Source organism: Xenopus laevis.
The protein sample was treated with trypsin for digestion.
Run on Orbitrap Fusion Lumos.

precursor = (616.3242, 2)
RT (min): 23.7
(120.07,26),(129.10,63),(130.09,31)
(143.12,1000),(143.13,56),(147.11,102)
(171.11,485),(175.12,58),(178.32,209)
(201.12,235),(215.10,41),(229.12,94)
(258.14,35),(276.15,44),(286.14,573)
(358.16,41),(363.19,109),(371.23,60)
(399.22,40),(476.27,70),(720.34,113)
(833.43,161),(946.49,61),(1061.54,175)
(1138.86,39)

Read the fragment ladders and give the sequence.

Precursor m/z 616.3242 at 2+ works out to 1230.634 Da neutral mass.

The y ions, taken from the C-terminus, build up from water plus a proton (19.018):
y1 147.11: +128.09 = K
y2 276.15: +129.04 = E
y3 363.19: +87.04 = S
y4 476.27: +113.08 = L/I
y6 720.34: +244.07 = maybe D + E, or M(+15.99) + P; order not shown
y7 833.43: +113.09 = L/I
y9 1061.54: +228.11 = maybe D + L/I, or E + V, or M + P; order not shown
Gap between the last y ion and the whole peptide (MH+): 170.10 = maybe A + V, or G + L/I; order not shown

The b series goes from the N-terminus, and its starting value is a proton (1.007):
b2 171.11: +170.10 = maybe A + V, or G + L/I; order not shown
b3 286.14: +115.03 = D
b4 399.22: +113.08 = L/I

Result: [gap 170.10]DLL[gap 244.07]LSEK, incomplete where a mass is shown. Mass does not tell L from I, so L stands for either.

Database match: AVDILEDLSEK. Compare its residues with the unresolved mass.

170.10 = AV (calculated 170.106)
244.07 = ED (calculated 244.070)
Whole peptide: calculated 1230.634 Da, measured 1230.634.

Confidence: 0.99
Assignments: {"y1": 147.11, "y2": 276.15, "y3": 363.19, "y4": 476.27, "y6": 720.34, "y7": 833.43, "y9": 1061.54, "b2": 171.11, "b3": 286.14, "b4": 399.22, "y1-H2O": 129.10, "y1-NH3": 130.09, "a2": 143.12, "a3": 258.14, "a4": 371.23, "internal LS": 201.12, "internal VD": 215.10, "internal DI": 229.12, "internal LED": 358.16}